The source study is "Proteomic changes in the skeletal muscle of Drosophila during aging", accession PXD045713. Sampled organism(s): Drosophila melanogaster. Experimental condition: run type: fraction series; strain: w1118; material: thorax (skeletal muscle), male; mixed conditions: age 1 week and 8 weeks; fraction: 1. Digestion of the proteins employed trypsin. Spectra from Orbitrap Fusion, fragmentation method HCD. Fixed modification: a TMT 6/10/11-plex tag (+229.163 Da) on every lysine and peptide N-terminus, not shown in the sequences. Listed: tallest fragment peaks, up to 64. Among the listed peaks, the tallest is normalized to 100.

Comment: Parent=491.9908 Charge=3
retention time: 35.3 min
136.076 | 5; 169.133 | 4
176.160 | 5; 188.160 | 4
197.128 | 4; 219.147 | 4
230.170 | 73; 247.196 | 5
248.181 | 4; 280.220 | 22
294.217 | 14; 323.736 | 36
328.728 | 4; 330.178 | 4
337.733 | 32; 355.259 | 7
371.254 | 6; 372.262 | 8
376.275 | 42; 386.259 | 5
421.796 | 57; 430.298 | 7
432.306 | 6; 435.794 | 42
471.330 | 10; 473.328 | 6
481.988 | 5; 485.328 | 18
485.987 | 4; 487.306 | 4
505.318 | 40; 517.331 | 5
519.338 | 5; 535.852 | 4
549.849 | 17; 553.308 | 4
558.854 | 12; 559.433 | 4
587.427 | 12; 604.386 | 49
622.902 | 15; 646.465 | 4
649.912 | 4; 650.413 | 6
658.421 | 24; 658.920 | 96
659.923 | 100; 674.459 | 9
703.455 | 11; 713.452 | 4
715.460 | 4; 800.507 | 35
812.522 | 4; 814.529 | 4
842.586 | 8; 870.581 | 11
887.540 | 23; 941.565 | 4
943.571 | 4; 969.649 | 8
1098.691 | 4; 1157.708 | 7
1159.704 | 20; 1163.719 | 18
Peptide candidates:
#1 KSPVVEK, probability 0.99
Formula: C59[13C]12H123N12[15N]3O17; Calculated monoisotopic mass: 1472.9535 Da; Precursor error: -2.0 ppm; Bond coverage: 6 of 6; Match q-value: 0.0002; From protein: Large ribosomal subunit protein eL6 (RpL6, Q9V9W3); Protein positions: 51-57; Species: Drosophila melanogaster
Assignments: tag ion at 230.170, y3 at 604.386, b4 2+ at 435.794, y1 at 376.275, y2 at 505.318, y5 at 800.507, b2 2+ at 337.733, y6 at 887.540, b5 2+ at 485.328, b6 2+ at 549.849, b1 2+ at 294.217, b1 at 587.427, b4 at 870.581, y4 at 703.455, b2 at 674.459, a4 at 842.586, b5 at 969.649, b3 2+ at 386.259, b2-H2O 2+ at 328.728, precursor-H2O 3+ at 485.987, a1 at 559.433, b6 at 1098.691, y2-H2O at 487.306, a2 at 646.465